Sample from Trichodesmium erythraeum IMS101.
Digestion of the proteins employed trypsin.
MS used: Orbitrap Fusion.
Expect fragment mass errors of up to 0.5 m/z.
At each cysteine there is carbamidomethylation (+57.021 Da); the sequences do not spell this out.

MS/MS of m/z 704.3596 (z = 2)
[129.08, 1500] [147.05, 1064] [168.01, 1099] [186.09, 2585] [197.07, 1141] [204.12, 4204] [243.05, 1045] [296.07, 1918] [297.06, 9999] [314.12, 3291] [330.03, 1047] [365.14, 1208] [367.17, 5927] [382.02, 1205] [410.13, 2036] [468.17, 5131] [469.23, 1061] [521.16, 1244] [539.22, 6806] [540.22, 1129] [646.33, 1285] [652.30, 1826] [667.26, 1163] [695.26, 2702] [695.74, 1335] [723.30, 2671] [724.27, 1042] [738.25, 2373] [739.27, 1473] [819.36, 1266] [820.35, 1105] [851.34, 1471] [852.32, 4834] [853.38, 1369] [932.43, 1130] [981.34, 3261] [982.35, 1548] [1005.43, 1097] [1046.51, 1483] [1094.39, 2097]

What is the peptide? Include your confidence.
  QGQLEEAIATYGK | firm, 99%

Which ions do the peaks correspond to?
147.05 y1; 204.12 y2; 367.17 y3; 468.17 y4; 539.22 y5; 652.30 y6; 723.30 y7; 852.32 y8; 981.34 y9; 1094.39 y10; 314.12 b3; 129.08 y1-H2O; 168.01 b2-H2O; 296.07 b3-H2O; 297.06 b3-NH3; 410.13 b4-NH3; 667.26 b6-H2O; 738.25 b7-H2O; 851.34 b8-H2O; 186.09 b2 or y2-H2O; 695.26 precursor-H2O 2+; 469.23 y4 isotope; 540.22 y5 isotope; 724.27 y7 isotope; 853.38 y8 isotope; 982.35 y9 isotope

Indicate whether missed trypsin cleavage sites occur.
Count: 0.

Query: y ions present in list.
y1, y2, y3, y4, y5, y6, y7, y8, y9 and y10.